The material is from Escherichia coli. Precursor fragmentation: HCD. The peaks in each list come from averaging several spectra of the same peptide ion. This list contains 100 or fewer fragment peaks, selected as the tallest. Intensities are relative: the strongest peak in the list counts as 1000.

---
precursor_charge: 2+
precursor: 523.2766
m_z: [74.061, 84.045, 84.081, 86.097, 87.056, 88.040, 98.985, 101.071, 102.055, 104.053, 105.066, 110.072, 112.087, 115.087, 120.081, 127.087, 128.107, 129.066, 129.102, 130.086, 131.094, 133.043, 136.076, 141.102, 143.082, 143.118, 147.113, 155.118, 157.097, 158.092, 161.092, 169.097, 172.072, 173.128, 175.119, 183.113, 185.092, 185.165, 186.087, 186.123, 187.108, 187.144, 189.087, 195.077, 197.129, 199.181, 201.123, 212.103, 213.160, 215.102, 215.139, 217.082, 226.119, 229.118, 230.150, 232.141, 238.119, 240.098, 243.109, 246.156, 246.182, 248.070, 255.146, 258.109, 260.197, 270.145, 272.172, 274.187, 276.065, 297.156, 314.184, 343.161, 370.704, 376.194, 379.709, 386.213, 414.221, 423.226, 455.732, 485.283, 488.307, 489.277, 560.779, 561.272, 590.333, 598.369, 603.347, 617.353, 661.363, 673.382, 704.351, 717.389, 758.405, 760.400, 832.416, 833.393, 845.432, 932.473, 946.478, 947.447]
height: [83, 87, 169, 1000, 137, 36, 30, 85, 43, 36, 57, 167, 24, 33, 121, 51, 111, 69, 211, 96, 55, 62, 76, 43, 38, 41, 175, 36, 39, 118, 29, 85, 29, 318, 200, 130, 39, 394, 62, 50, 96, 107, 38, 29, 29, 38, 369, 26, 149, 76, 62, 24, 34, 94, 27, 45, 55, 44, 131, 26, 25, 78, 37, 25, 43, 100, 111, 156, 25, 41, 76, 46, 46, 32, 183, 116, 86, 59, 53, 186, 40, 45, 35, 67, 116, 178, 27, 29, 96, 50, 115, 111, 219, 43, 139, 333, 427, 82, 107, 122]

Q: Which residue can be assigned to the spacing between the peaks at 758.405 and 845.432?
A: The distance between the peaks is 87.027, which fits the residue mass of serine (S), 87.032.

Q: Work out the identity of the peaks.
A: imm T 74.061 | imm L/I 86.097 | imm N 87.056 | imm R-NH3 112.087 | imm C(cam) 133.043 | y(1)-NH3 158.092 | a(2) 173.128 | y(1) 175.119 | b(2)-H2O 183.113 | b(2) 201.123 | y(2)-NH3 255.146 | b(3)-H2O 270.145 | y(2) 272.172 | y(3) 386.213 | y(4) 485.283 | b(5) 561.272 | y(5) 598.369 | y(6) 758.405 | y(7) 845.432 | y(8) 946.478

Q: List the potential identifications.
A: VTSC[Carbamidomethyl]LVNPR
Reliability: very high, 99%

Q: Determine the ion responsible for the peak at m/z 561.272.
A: What appears at m/z 561.272 is b(5), namely the first 5 residues (VTSCL), charge 1+.

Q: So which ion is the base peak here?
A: The ion at m/z 86.097 is imm L/I, corresponding to the immonium ion of leucine or isoleucine.

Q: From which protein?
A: 2,4-dienoyl-CoA reductase [(2E)-enoyl-CoA-producing] (fadH, P42593), residues 351 to 359.

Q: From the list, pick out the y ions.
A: y1, y2, y3, y4, y5, y6, y7 and y8.